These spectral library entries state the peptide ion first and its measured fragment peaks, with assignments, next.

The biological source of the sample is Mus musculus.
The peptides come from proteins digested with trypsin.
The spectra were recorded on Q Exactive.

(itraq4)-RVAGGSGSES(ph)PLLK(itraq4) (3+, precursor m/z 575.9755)
102.055 12 imm E
139.087 6
145.109 16 tag ion
145.114 6
167.082 13
175.119 7
183.149 14 internal PL-CO
188.150 5
195.077 8
199.071 6
200.103 9
211.144 6 internal PL
216.146 5
228.181 6
250.119 25
278.114 9
280.166 15
291.215 86 y1
307.721 7 y4(2+)
322.702 11
327.695 6 b6-H2O(2+)
336.699 12 b6(2+)
342.232 11 y5-H3PO4(2+)
344.206 14
363.203 7
365.210 15 b7(2+)
388.268 23
394.729 13
399.721 10 b8-H2O(2+)
404.299 100 y2
408.726 7 b8(2+)
429.295 5
457.289 15
507.759 19 b10-H3PO4(2+)
514.309 6
517.384 32 y3
524.277 7
529.327 16
533.282 17
537.998 14
540.327 6
542.287 33
544.004 6
547.280 12
550.004 6
556.284 6 b11-H3PO4(2+)
585.359 8 b5
614.435 20 y4
644.400 6 a6
654.384 6 b6-H2O
664.342 9
672.393 6 b6
683.455 5 y5-H3PO4
701.418 13 a7
721.434 6
729.412 27 b7
734.443 5
788.450 20 a8
794.488 7
798.435 17 b8-H2O
816.445 12 b8
917.492 8 a9
945.491 5 b9
1014.508 15 b10-H3PO4
Estimated confidence: 0.99

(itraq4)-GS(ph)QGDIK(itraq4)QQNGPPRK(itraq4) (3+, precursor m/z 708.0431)
110.072 3
145.107 10
145.114 5
174.134 10 a1
175.119 6
202.130 8 b1
228.183 5
271.151 12 b2-H3PO4
291.215 21 y1
301.200 8
306.197 5
349.726 3 y5(2+)
399.211 10 b3-H3PO4
456.232 3 b4-H3PO4
462.267 3 y7-NH3(2+)
464.778 3
478.774 9 b7-H3PO4(2+)
487.778 3
528.806 6
534.807 4 y8(2+)
542.804 12 b8-H3PO4(2+)
571.260 32 b5-H3PO4
578.977 3
584.651 6
589.269 12
591.350 3
606.833 7 b9-H3PO4(2+)
624.395 5 y4-NH3
641.423 7 y4
662.392 3 y9-NH3(2+)
663.854 8 b10-H3PO4(2+)
664.038 4
664.360 8 b10-H3PO4(2+) iso1
666.386 6
669.378 9
669.709 26
670.907 8 y9(2+)
675.051 6
675.384 100 precursor-H3PO4(3+)
681.384 21
692.362 5 b11-H3PO4(2+)
698.446 16 y5
718.933 7 y10-NH3(2+)
726.945 3
727.445 38 y10(2+)
795.462 3 y6-NH3
812.493 11 y6
813.475 8 y12(2+)
867.968 3
868.983 7 y13-NH3(2+)
876.471 5
877.485 5
903.494 6
912.010 10 y14-H3PO4(2+)
923.997 5
931.515 3
932.010 13
940.522 34
946.511 7
949.531 3
955.521 5
1051.576 7 y8-NH3
1068.608 10 y8
1309.777 3
Estimated confidence: 0.99

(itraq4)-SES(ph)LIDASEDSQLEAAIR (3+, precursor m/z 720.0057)
101.071 17 imm Q
102.055 37 imm E
120.081 13
136.076 15
145.109 5 tag ion
145.114 5
156.113 5
157.133 10
158.093 12 y1-NH3
159.076 13 internal AS
175.071 7 internal DS-CO
175.119 75 y1
187.072 5 internal DA
189.087 13 internal SE-CO
197.129 5
198.087 6 internal SQ-H2O
199.072 20 internal SE-H2O
203.066 6 internal DS
215.139 4
216.098 12 internal SQ
217.082 24 internal SE
226.745 6
229.118 6 internal ID
239.162 13
245.077 5 internal ED
256.093 11 internal DAS-H2O
258.151 11
271.177 12 y2-NH3
272.124 6 internal EAA
274.104 5 internal DAS
288.203 18 y2
291.215 14
313.115 5
314.171 11 internal LEA
332.108 20 internal SED
341.145 4
342.214 4 y3-NH3
359.240 28 y3
361.184 16 b2
386.203 10
430.206 44 b3-H3PO4
430.278 61 y4
505.238 6
515.296 23
543.290 100 b4-H3PO4
559.320 87 y5
628.380 18
656.374 33 b5-H3PO4
672.403 68 y6
726.353 13 a5
754.355 24 b5
770.396 5
771.400 79 b6-H3PO4
783.434 13 y7-NH3
800.462 15 y7
842.438 21 b7-H3PO4
869.373 22 b6
887.493 24 y8
911.459 15
940.410 5 b7
985.504 5 y9-NH3
1002.527 23 y9
1009.439 6 b8-H2O
1131.561 6 y10
Estimated confidence: 0.99